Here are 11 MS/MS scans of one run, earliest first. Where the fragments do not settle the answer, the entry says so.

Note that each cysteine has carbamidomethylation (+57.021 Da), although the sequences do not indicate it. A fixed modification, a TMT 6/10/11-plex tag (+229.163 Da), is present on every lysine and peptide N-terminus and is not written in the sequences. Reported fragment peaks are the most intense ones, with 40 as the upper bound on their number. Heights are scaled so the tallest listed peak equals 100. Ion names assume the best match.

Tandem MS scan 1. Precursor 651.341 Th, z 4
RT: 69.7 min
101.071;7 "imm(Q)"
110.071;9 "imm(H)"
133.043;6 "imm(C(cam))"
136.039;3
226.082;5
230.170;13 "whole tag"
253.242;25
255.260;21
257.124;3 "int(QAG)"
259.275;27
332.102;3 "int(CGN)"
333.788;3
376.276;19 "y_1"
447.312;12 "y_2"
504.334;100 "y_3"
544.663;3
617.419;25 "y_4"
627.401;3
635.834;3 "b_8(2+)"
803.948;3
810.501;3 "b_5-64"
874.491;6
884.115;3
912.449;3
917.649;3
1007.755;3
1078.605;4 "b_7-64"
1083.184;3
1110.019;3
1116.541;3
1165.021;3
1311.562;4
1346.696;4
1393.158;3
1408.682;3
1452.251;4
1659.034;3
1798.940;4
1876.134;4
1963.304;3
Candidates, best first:
1. M(ox)REIVHMQAGQCGNQIGAK (prob. 0.85)

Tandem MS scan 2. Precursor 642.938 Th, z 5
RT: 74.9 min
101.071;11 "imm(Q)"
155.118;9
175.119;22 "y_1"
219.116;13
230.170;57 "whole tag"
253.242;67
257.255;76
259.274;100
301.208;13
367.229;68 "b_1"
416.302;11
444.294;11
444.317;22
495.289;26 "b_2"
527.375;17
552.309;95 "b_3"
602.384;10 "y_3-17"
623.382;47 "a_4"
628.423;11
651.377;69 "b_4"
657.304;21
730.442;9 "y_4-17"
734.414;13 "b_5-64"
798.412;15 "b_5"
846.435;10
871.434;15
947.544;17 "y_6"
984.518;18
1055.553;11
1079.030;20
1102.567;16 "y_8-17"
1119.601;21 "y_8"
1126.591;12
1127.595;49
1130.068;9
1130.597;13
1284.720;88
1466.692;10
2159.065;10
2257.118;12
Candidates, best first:
1. HQGVM(ox)VGMGQKDSYVGDEAQSKR (prob. 0.85)

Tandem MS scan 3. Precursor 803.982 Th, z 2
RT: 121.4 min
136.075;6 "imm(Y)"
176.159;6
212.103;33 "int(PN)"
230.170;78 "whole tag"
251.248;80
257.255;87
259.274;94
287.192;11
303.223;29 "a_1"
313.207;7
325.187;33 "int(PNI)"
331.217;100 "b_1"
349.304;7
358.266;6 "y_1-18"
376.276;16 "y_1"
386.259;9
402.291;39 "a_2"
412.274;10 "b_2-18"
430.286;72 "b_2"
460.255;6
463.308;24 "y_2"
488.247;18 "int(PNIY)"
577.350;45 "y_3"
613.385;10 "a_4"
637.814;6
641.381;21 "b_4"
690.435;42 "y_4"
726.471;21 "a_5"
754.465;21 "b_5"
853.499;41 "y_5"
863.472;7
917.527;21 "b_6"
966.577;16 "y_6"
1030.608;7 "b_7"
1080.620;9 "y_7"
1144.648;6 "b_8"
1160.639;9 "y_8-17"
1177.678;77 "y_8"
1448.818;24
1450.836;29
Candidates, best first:
1. TVPNIYINSK (prob. 0.99)

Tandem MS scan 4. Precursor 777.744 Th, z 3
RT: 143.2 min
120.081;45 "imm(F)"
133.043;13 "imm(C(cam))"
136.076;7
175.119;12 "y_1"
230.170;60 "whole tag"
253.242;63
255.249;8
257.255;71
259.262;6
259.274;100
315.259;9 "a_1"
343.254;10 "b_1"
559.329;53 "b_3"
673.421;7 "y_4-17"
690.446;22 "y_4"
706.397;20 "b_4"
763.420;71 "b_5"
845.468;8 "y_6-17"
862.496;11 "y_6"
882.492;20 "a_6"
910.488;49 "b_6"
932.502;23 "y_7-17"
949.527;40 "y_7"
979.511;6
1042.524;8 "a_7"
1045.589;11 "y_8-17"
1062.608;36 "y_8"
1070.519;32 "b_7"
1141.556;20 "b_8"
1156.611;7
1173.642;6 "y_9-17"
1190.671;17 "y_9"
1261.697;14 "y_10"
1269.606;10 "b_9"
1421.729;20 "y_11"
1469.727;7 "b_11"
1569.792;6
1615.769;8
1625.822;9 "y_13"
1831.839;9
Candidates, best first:
1. LTDFGFCAQLSGDSAKR (prob. 0.99)

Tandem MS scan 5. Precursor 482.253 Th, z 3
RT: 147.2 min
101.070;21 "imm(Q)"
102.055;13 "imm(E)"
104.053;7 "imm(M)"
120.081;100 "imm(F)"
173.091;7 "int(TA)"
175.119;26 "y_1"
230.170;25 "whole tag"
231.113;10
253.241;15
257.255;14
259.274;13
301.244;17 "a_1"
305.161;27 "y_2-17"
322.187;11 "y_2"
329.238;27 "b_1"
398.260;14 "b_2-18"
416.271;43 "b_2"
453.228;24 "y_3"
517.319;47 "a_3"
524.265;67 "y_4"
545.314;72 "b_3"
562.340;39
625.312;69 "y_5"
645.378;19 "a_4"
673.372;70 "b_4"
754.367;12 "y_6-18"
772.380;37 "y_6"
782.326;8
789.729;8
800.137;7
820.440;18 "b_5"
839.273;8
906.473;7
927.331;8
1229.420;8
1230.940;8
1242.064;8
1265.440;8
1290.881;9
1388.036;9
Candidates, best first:
1. VSEQFTAMFR (prob. 0.99)

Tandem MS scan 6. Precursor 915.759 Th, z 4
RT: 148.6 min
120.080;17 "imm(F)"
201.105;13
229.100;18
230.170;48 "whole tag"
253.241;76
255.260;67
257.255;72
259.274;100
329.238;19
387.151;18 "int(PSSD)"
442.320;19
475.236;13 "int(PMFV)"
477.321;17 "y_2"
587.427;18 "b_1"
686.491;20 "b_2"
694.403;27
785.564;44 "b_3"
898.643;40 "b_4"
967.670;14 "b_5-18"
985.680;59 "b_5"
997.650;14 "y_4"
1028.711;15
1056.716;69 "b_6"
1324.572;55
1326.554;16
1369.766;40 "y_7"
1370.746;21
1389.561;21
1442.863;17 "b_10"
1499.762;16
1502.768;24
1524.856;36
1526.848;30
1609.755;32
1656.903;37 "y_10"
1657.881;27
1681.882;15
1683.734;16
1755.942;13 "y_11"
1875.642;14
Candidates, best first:
1. KVVISAPSSDSPMFVMGVNEEKYTK (prob. 0.99)

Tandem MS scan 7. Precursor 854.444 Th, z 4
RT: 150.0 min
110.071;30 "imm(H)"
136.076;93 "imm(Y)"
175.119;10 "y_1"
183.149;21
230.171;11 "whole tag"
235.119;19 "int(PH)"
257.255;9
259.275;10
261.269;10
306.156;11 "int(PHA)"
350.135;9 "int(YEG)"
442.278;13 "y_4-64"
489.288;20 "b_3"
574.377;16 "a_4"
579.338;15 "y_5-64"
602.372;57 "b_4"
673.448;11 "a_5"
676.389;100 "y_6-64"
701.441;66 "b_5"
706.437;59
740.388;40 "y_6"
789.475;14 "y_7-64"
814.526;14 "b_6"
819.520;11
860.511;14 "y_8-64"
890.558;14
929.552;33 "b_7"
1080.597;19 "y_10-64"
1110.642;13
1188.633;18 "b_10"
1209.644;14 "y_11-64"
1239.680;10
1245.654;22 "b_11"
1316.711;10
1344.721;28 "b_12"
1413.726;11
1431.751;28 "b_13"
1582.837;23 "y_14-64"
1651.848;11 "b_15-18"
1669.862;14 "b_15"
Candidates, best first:
1. TTGIVLDSGDGVSHTVPIYEGYALPHAIM(ox)R (prob. 0.85)

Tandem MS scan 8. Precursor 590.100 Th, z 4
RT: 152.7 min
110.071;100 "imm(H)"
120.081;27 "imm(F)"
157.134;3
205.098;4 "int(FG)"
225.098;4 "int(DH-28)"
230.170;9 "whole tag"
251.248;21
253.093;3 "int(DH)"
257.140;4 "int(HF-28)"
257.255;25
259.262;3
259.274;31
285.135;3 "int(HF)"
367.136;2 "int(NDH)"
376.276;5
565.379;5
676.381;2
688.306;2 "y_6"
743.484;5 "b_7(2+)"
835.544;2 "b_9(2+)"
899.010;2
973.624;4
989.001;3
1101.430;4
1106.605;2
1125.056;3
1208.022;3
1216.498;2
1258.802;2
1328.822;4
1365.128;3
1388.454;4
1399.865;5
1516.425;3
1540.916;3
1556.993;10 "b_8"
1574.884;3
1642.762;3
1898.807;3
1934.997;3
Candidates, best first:
1. KKADLIEAINDHFGV (prob. 0.60)

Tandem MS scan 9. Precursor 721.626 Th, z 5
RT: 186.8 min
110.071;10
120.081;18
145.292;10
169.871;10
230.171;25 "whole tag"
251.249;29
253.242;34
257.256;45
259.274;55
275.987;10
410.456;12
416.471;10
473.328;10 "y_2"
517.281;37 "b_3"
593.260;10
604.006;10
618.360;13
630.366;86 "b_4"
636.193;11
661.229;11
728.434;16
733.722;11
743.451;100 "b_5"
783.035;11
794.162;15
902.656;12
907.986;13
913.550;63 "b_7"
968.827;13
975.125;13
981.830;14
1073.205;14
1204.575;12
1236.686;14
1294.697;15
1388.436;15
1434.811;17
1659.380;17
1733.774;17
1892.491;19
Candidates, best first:
1. GTELLLGVDALGLNVYEKDDKLSPK (prob. 0.60)

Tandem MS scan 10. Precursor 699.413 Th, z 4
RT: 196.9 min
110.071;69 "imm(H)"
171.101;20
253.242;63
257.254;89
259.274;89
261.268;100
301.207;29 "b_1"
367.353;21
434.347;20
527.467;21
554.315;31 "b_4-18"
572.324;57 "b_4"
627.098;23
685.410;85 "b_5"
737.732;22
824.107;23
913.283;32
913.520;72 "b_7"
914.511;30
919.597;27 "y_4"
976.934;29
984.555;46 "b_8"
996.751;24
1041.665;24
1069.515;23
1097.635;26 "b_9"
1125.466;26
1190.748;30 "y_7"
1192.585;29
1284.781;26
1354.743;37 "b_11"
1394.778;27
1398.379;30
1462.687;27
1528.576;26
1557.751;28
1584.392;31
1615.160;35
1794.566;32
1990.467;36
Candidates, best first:
1. APSSLLDALEQHLASLEGKK (prob. 0.90)

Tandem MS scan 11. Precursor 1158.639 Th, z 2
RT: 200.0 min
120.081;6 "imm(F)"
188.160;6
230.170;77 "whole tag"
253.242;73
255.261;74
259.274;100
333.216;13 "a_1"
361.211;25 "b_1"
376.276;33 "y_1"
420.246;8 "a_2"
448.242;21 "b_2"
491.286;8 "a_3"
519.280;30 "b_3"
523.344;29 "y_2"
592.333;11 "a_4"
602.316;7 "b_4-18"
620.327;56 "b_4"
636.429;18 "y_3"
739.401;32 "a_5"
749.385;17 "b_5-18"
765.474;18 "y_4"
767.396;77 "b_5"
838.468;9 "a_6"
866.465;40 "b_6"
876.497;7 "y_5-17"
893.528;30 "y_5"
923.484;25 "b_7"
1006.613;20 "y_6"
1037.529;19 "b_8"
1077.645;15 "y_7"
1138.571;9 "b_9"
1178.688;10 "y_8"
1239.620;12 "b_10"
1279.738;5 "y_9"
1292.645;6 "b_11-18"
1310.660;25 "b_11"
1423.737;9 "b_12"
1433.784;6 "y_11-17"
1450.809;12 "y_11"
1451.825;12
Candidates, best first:
1. MSATFVGNTTAIQELFK (prob. 0.99)

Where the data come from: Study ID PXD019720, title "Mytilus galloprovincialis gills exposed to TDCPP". The specimen is from Mytilus galloprovincialis. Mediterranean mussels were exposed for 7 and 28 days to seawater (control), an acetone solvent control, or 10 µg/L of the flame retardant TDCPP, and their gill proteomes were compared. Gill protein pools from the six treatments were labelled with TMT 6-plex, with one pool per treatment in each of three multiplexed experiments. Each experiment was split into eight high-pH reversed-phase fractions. Sample details: run type: fraction series; material: gills; mixed conditions: control, solvent control (acetone) and TDCPP 10 µg/L at 7 and 28 days; extract: high pH reversed-phase peptide fraction; fraction: fraction 7. The peptides result from digestion with trypsin. These spectra were measured on LTQ Orbitrap Elite.